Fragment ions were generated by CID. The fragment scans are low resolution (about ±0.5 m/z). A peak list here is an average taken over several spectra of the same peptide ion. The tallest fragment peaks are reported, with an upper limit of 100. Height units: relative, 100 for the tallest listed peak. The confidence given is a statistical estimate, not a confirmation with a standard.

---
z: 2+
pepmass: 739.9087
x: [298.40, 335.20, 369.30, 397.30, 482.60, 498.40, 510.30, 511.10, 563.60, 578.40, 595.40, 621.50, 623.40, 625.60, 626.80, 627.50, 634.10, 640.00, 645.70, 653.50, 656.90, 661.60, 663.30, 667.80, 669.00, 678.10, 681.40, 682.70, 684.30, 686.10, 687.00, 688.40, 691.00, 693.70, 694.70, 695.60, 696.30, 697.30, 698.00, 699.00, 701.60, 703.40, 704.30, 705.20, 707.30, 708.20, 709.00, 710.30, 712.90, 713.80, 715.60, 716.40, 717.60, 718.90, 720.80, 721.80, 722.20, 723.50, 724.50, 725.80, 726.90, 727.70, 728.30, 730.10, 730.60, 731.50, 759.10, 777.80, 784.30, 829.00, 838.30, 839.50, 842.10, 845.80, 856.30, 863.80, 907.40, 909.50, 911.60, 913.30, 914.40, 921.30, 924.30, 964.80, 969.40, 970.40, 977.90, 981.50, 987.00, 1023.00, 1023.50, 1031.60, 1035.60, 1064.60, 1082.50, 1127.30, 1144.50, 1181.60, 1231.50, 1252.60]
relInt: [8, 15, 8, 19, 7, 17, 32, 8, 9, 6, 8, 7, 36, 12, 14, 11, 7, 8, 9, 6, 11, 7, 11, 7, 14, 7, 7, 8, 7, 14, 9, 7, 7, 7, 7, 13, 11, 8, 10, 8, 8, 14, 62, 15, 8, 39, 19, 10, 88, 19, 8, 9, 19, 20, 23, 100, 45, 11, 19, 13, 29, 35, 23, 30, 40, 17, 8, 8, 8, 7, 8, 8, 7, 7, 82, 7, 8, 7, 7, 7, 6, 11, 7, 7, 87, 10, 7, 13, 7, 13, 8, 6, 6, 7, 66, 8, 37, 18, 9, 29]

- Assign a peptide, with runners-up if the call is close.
  LIAVLLDNEYSTK 99%

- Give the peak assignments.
  969.40 y8
856.30 y7
1082.50 y9
730.60 p-18(2+)
1144.50 b10
623.40 b6
510.30 b5
1252.60 y11
397.30 b4
1181.60 y10
335.20 y3
626.80 y11(2+)
981.50 b9
970.40 y8 M+1
1231.50 b11
838.30 y7-18
369.30 a4
595.40 a6
511.10 b5 M+1

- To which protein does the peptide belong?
  Survival factor 2 (svf2, Q9HGN8), residues 235 to 247.